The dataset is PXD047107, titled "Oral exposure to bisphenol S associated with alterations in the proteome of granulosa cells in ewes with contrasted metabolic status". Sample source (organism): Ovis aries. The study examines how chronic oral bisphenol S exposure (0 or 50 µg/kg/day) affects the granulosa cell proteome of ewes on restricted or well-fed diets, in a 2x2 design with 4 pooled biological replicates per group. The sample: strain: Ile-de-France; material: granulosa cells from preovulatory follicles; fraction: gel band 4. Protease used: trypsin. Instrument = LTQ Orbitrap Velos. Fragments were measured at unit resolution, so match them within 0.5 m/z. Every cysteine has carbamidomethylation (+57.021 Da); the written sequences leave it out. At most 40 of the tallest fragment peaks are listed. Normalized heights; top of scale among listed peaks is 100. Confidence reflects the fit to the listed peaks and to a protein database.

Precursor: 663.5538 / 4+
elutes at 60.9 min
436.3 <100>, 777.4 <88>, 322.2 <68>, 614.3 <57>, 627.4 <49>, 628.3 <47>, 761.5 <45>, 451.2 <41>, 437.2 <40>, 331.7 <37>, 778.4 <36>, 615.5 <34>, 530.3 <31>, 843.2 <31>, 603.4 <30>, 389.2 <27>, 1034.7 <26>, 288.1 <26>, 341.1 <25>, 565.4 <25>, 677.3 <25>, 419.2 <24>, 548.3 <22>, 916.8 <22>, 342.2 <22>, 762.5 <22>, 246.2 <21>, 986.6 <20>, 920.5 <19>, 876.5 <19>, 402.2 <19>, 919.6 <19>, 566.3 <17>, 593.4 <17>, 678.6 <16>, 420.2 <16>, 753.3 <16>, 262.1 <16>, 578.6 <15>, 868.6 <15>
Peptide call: GTFAQLSELHCDKLHVDPENFR + a calcium ion in place of two protons (+37.947 Da) (site open), 40%
Measured neutral mass: 2650.186 Da
Fragment ions: 288.1 (b3-H2O), 322.2 (y2), 331.7 (y5²⁺), 389.2 (y6²⁺), 419.2 (y3-NH3), 436.3 (y3), 437.2 (y3 M+1), 548.3 (y4-NH3), 565.4 (y4), 777.4 (y6), 778.4 (y6 M+1), 876.5 (y7), 986.6 (b17-H2O²⁺)